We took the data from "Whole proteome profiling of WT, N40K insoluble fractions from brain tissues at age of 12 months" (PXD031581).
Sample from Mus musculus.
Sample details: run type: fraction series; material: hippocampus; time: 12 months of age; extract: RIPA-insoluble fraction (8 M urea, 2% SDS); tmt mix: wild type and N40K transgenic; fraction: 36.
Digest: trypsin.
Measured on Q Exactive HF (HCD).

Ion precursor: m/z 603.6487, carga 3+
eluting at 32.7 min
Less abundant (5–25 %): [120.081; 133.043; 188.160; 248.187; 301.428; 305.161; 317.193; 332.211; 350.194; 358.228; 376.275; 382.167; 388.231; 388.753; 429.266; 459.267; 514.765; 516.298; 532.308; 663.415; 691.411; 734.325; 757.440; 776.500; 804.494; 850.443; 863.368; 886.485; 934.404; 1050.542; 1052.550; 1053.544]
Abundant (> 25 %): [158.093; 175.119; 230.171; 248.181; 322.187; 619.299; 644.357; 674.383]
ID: [TMT6plex]-RYAALAAEDC[Carbamidomethyl]AAAAR
ID confidence: 99%
PTMs: a TMT 6/10/11-plex tag on the N-terminus and carbamidomethylation on C10
Molecular formula: C73[13C]4H126N23[15N]O24S
Precursor error: +2.2 ppm
Backbone bonds with an ion: 10 of 14
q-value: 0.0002
Neutral mass: 1807.924 Da
Residues the ladder does not order: R1-A4
Peak assignments: immonium C(cam) 133.04, y1-NH3 158.09, y1 175.12, tag ion 230.17, y3 317.19, y4 388.23, b6-H2O++ 429.27, y5 459.27, b2-NH3 532.31, y6 619.30, a4 663.42, b4-NH3 674.38, b4 691.41, y7 734.33, a5 776.50, b5 804.49, y8 863.37, y9 934.40
Likely also present: [TMT6plex]-QASQLEFR/2 at m/z 604.34, with y2 322.19, b3 516.30, b4 644.36, b5 757.44, y7 850.44, b6 886.49